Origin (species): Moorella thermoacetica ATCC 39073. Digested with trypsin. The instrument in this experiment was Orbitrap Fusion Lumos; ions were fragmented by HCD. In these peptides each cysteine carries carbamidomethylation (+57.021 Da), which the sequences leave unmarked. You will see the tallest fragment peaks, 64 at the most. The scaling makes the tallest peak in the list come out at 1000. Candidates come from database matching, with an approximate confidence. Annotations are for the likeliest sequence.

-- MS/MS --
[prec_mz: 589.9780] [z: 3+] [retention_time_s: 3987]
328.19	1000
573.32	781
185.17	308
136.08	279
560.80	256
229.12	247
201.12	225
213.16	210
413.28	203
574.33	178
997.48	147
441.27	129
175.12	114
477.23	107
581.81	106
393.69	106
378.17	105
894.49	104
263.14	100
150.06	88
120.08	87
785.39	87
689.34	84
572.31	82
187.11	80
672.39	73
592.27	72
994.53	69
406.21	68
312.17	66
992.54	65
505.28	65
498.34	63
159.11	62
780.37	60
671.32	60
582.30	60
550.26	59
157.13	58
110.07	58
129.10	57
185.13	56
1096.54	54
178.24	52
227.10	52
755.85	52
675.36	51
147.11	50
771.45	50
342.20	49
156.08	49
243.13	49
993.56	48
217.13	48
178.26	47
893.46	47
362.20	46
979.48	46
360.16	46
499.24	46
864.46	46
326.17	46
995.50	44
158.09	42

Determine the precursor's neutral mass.
From (m/z − 1.00728) × 3 we get 1766.912 Da.

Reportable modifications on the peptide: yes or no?
No reportable modification.

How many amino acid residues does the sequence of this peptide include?
16 residues in total.

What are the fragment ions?
y1+ +R: 175.12
y5+: 573.32
y6+ +V: 672.39
y7+ +V: 771.45
b2+ +EP: 227.10
b5+ +HLD: 592.27
b6+ +P: 689.34
b7++ +P: 393.69
b9+ +PN: 997.48
b9++: 499.24
b10+ +V: 1096.54
y1-NH3+: 158.09
y3-NH3+: 312.17
y6-NH3++: 328.19
b6-H2O+: 671.32
b9-H2O+: 979.48
int LDP: 326.17
int PPPN: 406.21
int PPPNV: 505.28
imm H: 110.07
imm F: 120.08

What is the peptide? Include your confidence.
EPHLDPPPNVVPFPGR - 99%

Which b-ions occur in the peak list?
b2, b5, b6, b7, b9 and b10.

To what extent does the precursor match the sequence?
+1.0 ppm, based on a calculated m/z of 589.9774.

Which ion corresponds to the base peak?
The peak at m/z 328.19 comes from y6-NH3++, that is, the last 6 residues (VPFPGR), charge 2+ after loss of ammonia.